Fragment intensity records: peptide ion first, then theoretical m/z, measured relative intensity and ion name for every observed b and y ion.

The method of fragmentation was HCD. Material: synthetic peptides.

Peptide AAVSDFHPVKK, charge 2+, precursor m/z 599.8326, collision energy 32
143.081 361 b2+
147.113 198 y1+
242.150 191 b3+
275.208 187 y2+
304.698 9 y5++
329.182 45 b4+
374.276 42 y3+
378.232 40 y6++
435.745 44 y7++
444.209 48 b5+
471.329 780 y4+
479.261 364 y8++
528.795 493 y9++
564.314 195 y10++
591.277 27 b6+
608.388 158 y5+
728.336 188 b7+
755.456 295 y6+
825.389 30 b8+
870.483 244 y7+
924.457 67 b9+
957.515 999 y8+
1052.552 66 b10+
1056.584 286 y9+
1127.621 23 y10+

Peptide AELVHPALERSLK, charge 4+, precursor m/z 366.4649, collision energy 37
147.113 857 y1+
201.087 293 b2+
260.197 313 y2+
457.277 412 y8++
503.330 211 y4+
632.373 379 y5+
745.457 514 y6+
816.494 999 y7+
913.547 814 y8+

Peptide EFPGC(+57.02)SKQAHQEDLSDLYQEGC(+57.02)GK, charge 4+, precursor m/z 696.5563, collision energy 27
147.113 141 y1+
204.134 125 y2+
339.647 62 y6++
364.165 112 y3+
421.179 470 y7++
421.186 470 y4+
477.721 45 y8++
550.229 427 y5+
571.756 46 b10++
678.288 542 y6+
700.307 55 b12++
814.362 114 b14++
841.351 312 y7+
857.878 44 b15++
915.392 999 b16++
954.435 50 y8+
971.934 364 b17++
1053.465 71 b18++
1053.481 71 y18++

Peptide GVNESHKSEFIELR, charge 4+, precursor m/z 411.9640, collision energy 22
144.605 4 y2++
157.097 127 b2+
175.119 37 y1+
209.126 5 y3++
265.668 26 y4++
271.140 11 b3+
288.203 183 y2+
339.203 15 y5++
341.194 3 y8+++
372.509 5 b10+++
386.880 4 y9+++
400.183 5 b4+
403.724 4 y6++
415.891 14 y10+++
417.246 474 y3+
447.240 10 y7++
458.905 37 y11+++
484.725 22 b9++
490.912 130 b13+++
496.920 999 y12+++
511.287 32 y8++
529.942 20 y13+++
530.330 80 y4+
558.259 243 b10++
579.817 35 y9++
614.801 29 b11++
623.333 190 y10++
677.398 44 y5+
687.854 26 y11++
752.369 4 b7+
806.441 6 y6+
893.473 14 y7+
1021.568 6 y8+
1115.512 4 b10+

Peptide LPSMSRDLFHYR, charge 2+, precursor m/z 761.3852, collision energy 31
175.119 999 y1+
211.144 107 b2+
298.176 76 b3+
338.182 177 y2+
475.241 186 y3+
547.281 89 y8++
592.798 163 b10++
622.310 149 y4+
656.317 118 y10++
672.350 122 b6+
674.329 149 b11++
704.843 298 y11++
735.394 801 y5+
787.377 695 b7+
850.421 194 y6+
1047.529 279 b9+
1184.588 167 b10+
1347.651 286 b11+

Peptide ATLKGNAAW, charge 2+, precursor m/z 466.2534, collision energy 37
173.092 130 b2+
205.097 999 y1+
276.134 136 y2+
286.176 8 b3+
293.171 8 b6++
328.690 5 b7++
471.293 43 b5+
585.336 301 b6+
646.331 47 y6+
656.373 340 b7+
727.410 52 b8+
759.415 27 y7+
860.462 5 y8+

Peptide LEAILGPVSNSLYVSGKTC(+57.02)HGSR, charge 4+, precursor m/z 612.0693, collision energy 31
175.119 190 y1+
243.134 899 b2+
314.171 972 b3+
319.172 101 y3+
427.255 336 b4+
451.717 193 y8++
456.231 96 y4+
495.233 528 y9++
540.339 119 b5+
544.767 369 y10++
551.599 95 y15+++
616.972 751 y17+++
626.299 859 y11++
635.979 425 y18+++
682.841 287 y12++
711.369 273 y20+++
717.310 201 y6+
726.357 311 y13++
783.378 363 y14++
826.894 999 y15++
876.428 334 y16++
924.955 188 y17++
953.465 382 y18++
989.458 217 y9+
995.519 140 b19++
1010.007 188 y19++

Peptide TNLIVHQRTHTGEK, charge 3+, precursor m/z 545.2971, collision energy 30
147.113 151 y1+
216.098 573 b2+
329.182 191 b3+
333.177 44 y3+
414.720 27 y7++
434.225 51 y4+
478.749 66 y8++
547.279 370 y9++
571.283 36 y5+
596.813 884 y10++
653.355 839 y11++
679.868 19 b12++
709.897 999 y12++
744.389 45 b13++
766.918 185 y13++
956.491 37 y8+
1093.550 28 y9+

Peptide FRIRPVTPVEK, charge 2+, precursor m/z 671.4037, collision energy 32
147.113 341 y1+
276.155 205 y2+
304.177 131 b2+
435.769 90 b7++
472.277 317 y4+
533.830 223 b9++
573.362 199 b4+
598.351 999 b10++
769.445 182 y7+
1038.631 148 y9+

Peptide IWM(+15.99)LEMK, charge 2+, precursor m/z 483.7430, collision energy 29
147.113 126 y1+
278.153 290 y2+
300.171 224 b2+
407.196 105 y3+
427.201 220 y6++
447.206 95 b3+
520.280 263 y4+
560.290 19 b4+
667.315 999 y5+
689.333 9 b5+
853.395 982 y6+

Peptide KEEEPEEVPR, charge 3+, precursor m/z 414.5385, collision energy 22
136.589 73 y2++
175.119 77 y1+
186.124 31 y3++
250.645 11 y4++
258.145 50 b2+
258.619 19 b4++
272.172 717 y2+
307.145 73 b5++
363.693 304 y6++
371.240 436 y3+
371.666 55 b6++
387.187 86 b3+
436.188 37 b7++
485.722 8 b8++
500.283 999 y4+
516.230 915 b4+
534.248 9 b9++
613.283 153 b5+
629.325 143 y5+
726.378 22 y6+
742.325 189 b6+
871.368 170 b7+
970.436 6 b8+

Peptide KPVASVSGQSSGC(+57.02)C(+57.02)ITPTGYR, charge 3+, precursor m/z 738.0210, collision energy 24
175.119 69 y1+
226.155 29 b2+
297.156 242 y5++
325.223 46 b3+
338.182 31 y2+
347.680 107 y6++
395.204 78 y3+
396.261 38 b4+
427.740 38 b9++
471.256 33 b10++
484.237 64 y8++
496.251 30 y4+
514.772 20 b11++
543.283 50 b12++
564.252 122 y9++
582.361 81 b6+
592.763 24 y10++
593.304 903 y5+
623.298 59 b13++
636.279 53 y11++
669.393 51 b7+
679.795 24 y12++
694.352 999 y6+
703.314 105 b14++
759.856 86 b15++
807.436 252 y7+
810.379 149 b16++
854.473 121 b9+
941.505 73 b10+
967.467 248 y8+
1028.537 100 b11+
1042.480 28 y20++
1085.559 73 b12+
1127.497 57 y9+
1184.519 99 y10+
1245.589 80 b13+
1271.551 44 y11+
1358.583 33 y12+
1405.620 33 b14+
1518.704 26 b15+
1619.752 34 b16+